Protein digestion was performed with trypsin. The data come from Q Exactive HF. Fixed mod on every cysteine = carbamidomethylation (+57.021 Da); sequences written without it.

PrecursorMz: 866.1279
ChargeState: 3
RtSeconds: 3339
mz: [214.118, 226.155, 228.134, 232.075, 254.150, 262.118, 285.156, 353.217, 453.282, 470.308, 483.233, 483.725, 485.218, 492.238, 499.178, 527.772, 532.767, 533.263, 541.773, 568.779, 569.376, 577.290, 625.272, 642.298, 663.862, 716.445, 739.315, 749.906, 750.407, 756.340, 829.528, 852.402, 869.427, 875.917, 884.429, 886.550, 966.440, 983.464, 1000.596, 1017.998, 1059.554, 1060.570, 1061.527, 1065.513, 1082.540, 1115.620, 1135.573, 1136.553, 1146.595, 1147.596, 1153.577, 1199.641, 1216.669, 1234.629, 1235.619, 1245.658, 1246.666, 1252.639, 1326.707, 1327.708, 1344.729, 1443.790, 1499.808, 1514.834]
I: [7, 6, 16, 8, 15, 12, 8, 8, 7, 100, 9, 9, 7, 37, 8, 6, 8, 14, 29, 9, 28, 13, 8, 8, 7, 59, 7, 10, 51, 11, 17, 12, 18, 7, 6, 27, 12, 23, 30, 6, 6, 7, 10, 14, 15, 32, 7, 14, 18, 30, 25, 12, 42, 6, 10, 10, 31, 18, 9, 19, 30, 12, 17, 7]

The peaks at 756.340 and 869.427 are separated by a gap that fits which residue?
The interval measures 113.087 and matches leucine or isoleucine (L/I), residue mass 113.084.

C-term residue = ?
Arginine, written R.

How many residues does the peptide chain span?
23 residues.

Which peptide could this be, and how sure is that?
QYHNVNINVAVQTDNGLFVPVVR (confidence 99%)

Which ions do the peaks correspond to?
214.12 internal-NV | 228.13 internal-NI | 285.16 internal-NVA | 453.28 y4-NH3 | 470.31 y4 | 483.23 b8-H2O(2+) | 483.73 b8-NH3(2+) | 492.24 b8(2+) | 532.77 b9-H2O(2+) | 533.26 b9-NH3(2+) | 541.77 b9(2+) | 568.78 b10-NH3(2+) | 569.38 y5 | 577.29 b10(2+) | 625.27 b5-NH3 | 642.30 b5 | 663.86 y12-H2O(2+) | 716.45 y6 | 739.32 b6-NH3 | 756.34 b6 | 829.53 y7 | 852.40 b7-NH3 | 869.43 b7 | 875.92 b16-NH3(2+) | 884.43 b16(2+) | 886.55 y8 | 966.44 b8-NH3 | 983.46 b8 | 1000.60 y9 | 1065.51 b9-NH3 | 1082.54 b9 | 1115.62 y10 | 1135.57 b10-H2O | 1136.55 b10-NH3 | 1153.58 b10 | 1199.64 y11-NH3 | 1216.67 y11 | 1234.63 b11-H2O | 1235.62 b11-NH3 | 1252.64 b11 | 1326.71 y12-H2O | 1327.71 y12-NH3 | 1344.73 y12 | 1443.79 y13 | 1514.83 y14

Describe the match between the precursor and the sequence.
+2.3 ppm, based on a calculated m/z of 866.1259.

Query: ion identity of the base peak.
m/z 470.308 represents y4, namely the last 4 residues (PVVR), charge 1+.